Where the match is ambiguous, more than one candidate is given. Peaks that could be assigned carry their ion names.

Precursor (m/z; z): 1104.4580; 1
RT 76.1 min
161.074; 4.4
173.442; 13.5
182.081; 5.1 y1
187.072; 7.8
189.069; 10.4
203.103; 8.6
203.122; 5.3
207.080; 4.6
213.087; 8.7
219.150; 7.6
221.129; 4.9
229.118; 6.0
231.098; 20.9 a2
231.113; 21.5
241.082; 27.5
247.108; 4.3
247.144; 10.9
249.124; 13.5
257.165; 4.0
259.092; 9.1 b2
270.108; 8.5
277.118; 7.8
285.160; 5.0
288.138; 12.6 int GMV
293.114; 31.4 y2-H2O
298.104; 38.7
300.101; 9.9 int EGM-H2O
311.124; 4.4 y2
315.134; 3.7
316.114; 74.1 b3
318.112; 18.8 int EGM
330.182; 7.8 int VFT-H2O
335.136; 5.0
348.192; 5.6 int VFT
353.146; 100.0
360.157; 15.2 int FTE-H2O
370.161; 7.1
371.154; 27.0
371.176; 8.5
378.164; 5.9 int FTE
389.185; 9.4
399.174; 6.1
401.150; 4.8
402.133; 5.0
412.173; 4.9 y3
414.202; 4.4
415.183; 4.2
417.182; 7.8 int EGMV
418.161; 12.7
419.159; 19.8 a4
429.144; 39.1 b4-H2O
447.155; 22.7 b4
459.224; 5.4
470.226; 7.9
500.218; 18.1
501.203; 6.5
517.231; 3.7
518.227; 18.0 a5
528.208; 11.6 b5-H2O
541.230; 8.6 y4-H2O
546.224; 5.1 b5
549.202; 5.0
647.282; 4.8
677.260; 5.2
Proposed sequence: EEGMVFTEY
P(correct): 99%
Formula: C49H69N9O18S
Monoisotopic mass: 1103.4481 Da
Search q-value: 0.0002
Source protein: Tyrosine-protein phosphatase non-receptor type 14 (PTPN14, Q15678)
Protein positions: 905-913
Organism: Homo sapiens
Stretches of unproven order: none

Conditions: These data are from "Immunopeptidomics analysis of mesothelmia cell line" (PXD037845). Source organism: Homo sapiens. The peptides were analyzed without enzymatic digestion. Acquisition was done on Orbitrap Fusion.